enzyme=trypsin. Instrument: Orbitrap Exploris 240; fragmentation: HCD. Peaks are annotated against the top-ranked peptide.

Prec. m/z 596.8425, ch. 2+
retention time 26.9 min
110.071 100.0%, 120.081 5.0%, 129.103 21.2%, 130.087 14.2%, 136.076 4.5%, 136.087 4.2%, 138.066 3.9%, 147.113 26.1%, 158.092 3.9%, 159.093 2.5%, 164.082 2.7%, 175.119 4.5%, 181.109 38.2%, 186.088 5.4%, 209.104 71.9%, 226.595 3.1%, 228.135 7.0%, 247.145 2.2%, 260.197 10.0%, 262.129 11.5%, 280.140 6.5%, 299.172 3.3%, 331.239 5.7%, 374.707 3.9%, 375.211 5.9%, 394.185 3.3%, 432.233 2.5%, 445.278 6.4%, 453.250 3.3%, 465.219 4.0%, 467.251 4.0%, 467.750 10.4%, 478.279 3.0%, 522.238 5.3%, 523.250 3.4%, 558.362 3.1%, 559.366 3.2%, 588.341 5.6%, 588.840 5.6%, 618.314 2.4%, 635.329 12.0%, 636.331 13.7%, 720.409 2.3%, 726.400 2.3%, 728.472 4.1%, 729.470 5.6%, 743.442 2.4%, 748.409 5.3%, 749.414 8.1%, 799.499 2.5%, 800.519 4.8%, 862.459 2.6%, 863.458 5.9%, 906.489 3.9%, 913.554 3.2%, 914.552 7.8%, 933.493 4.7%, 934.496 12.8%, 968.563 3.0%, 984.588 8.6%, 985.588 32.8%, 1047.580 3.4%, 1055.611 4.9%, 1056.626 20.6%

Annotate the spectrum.
147.113 y1 +K, 260.197 y2 +L, 331.239 y3 +A, 445.278 y4 +N, 558.362 y5 +L, 728.472 y7 +GL, 799.499 y8 +A, 913.554 y9 +N, 984.588 y10 +A, 1055.611 y11 +A, 209.104 b2 +HA, 280.140 b3 +A, 394.185 b4 +N, 465.219 b5 +A, 522.238 b6 +G, 635.329 b7 +L, 748.409 b8 +L, 374.707 b8^2, 862.459 b9 +N, 933.493 b10 +A, 467.251 b10^2, 129.103 y1-H2O, 130.087 y1-NH3, 262.129 b3-H2O, 181.109 a2, 588.341 p-NH3^2, 158.092 int. AN-CO, 186.088 int. AN, 228.135 int. LN, 299.172 int. LNA, 110.071 H immonium, 588.840 p-NH3^2 13C

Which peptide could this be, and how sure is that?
{"HAANAGLLNALK": "confident, 99%"}

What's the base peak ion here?
m/z 110.071 is H immonium: the immonium ion of histidine.

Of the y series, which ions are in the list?
y1, y2, y3, y4, y5, y7, y8, y9, y10 and y11.

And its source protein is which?
L-ascorbate peroxidase T, chloroplastic (APXT, Q42593), residues 142 to 153; number of other genes with the same peptide: 4.

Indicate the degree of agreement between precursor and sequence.
Referenced to the computed m/z of 596.8435, the error is -1.6 ppm.